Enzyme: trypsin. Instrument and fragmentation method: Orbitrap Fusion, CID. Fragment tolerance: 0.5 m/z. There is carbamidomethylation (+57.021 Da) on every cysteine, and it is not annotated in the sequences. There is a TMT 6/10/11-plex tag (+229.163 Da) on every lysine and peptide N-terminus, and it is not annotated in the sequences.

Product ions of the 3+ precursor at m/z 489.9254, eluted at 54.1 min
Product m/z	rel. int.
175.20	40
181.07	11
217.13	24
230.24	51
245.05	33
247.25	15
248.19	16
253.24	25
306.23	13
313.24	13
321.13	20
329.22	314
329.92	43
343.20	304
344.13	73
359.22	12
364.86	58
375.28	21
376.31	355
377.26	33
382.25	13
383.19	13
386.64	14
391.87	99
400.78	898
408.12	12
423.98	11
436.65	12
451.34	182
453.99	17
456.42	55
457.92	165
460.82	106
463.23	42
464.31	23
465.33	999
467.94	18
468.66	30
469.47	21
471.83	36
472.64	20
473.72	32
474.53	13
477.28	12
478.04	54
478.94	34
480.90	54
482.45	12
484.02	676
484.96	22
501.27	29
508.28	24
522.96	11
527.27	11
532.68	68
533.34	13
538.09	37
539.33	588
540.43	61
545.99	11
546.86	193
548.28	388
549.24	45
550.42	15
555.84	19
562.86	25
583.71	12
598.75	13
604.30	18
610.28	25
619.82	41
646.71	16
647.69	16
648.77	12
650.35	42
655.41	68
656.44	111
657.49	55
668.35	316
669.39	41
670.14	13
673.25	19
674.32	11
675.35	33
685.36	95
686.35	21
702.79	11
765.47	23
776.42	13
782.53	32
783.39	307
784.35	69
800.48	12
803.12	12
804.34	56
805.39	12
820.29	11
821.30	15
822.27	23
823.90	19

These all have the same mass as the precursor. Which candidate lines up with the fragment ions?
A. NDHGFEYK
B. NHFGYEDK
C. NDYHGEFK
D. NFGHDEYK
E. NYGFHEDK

Result: D, NFGHDEYK. Tally of matched b and y ions: 11 for A, 9 for B, 6 for C, 15 for D and 5 for E.

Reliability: very strong, 99%
What each peak is: 343.20 = b4^2+; 376.31 = y1; 377.26 = y1 isotope; 391.87 = b5-18^2+; 400.78 = b5^2+; 460.82 = y5^2+; 463.23 = a2; 465.33 = b6^2+; 484.02 = precursor-18^3+; 539.33 = y2; 540.43 = y2 isotope; 546.86 = b7^2+; 548.28 = b3; 549.24 = b3 isotope; 562.86 = y7^2+; 650.35 = y3-18; 668.35 = y3; 669.39 = y3 isotope; 685.36 = b4; 686.35 = b4 isotope; 783.39 = y4; 784.35 = y4 isotope